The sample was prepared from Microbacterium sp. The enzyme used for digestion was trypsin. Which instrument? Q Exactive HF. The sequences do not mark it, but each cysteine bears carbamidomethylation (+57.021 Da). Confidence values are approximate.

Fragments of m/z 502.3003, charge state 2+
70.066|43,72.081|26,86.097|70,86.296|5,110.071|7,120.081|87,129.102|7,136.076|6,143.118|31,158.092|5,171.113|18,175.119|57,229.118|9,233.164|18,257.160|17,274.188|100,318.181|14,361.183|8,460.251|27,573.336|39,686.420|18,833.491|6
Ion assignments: 175.119 y1 +R | 274.188 y2 +V | 573.336 y5 +EAV | 833.491 y7 +LF | 171.113 b2 +LG | 158.092 y1-17 | 257.160 y2-17 | 143.118 a2 | 318.181 internal-GLF | 72.081 Imm-V | 86.097 Imm-L/I | 120.081 Imm-F
Match: LGLFEAVVR
Confidence: about even, 60%
Other possibilities: LGFLEAVVR [about even, 40%]
The peaks leave doubt about the order of one residue pair.